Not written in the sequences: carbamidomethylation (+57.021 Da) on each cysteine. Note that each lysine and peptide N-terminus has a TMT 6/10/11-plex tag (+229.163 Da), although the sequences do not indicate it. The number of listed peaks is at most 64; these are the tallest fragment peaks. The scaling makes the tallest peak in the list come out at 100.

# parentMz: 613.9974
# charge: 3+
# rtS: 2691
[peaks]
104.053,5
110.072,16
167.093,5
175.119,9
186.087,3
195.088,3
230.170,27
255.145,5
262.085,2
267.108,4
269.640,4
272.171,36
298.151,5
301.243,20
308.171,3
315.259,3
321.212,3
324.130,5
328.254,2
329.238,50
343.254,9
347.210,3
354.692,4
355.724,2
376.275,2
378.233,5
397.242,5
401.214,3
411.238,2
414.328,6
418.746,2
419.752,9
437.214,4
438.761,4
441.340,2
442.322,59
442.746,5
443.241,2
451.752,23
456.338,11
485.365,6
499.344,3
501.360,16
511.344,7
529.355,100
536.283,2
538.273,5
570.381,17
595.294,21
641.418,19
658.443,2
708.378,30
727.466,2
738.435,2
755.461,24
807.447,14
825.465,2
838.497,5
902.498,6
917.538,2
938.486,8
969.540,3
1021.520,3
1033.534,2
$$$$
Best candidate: LINANM[+15.9949]MVLGHEPR
Posterior probability: 99%
Mods: oxidation on M6 | Molecular formula: C76[13C]4H135N22[15N]O22S2 | Monoisotopic mass: 1838.9698 Da | Intensity explained: 46% | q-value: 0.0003
Fragment ions: 104.053 = M immonium, 110.072 = H immonium, 175.119 = y1, 230.170 = intact tag, 255.145 = y2-NH3, 269.640 = y4^2, 272.171 = y2, 298.151 = y5^2, 308.171 = internal LGH, 315.259 = a1, 324.130 = internal GHE, 343.254 = b1, 354.692 = y6^2, 401.214 = y3, 437.214 = internal LGHE, 456.338 = b2, 538.273 = y4, 570.381 = b3, 595.294 = y5, 641.418 = b4, 708.378 = y6, 727.466 = a5, 738.435 = b5-NH3, 755.461 = b5, 807.447 = y7, 838.497 = b6-CH4SO, 902.498 = b6, 938.486 = y8, 969.540 = b7-CH4SO, 1021.520 = y9-CH4SO, 1033.534 = b7

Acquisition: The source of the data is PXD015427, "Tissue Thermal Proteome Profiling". The specimen is from Rattus norvegicus. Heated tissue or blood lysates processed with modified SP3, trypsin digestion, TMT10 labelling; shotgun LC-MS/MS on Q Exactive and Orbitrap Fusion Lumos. Proteins were subjected to digestion with trypsin. The technique used to fragment the peptides was HCD.